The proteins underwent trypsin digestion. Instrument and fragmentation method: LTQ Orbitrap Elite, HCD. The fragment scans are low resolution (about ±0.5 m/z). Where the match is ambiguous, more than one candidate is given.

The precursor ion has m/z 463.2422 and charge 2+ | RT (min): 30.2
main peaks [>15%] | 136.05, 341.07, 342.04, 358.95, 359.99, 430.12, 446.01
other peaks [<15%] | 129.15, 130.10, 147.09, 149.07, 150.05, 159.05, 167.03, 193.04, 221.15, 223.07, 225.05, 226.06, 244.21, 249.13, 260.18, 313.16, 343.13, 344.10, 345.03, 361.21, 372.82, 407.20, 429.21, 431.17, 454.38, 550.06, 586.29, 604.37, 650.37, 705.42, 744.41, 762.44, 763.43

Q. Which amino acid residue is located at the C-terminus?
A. K = lysine.

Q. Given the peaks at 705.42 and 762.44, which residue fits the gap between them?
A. A difference of 57.02 is observed; it matches glycine (G), residue mass 57.02.

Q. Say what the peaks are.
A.
  147.09 y1 +K
  260.18 y2 +L
  604.37 y5 +GWT
  705.42 y6 +T
  762.44 y7 +G
  221.15 b2 +YG
  129.15 y1-H2O
  586.29 y5-H2O
  744.41 y7-H2O
  193.04 a2
  454.38 parent-H2O^2+
  159.05 imm(W)
  763.43 y7 M+1

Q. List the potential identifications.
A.
1. YGTGWTLK, probability 99%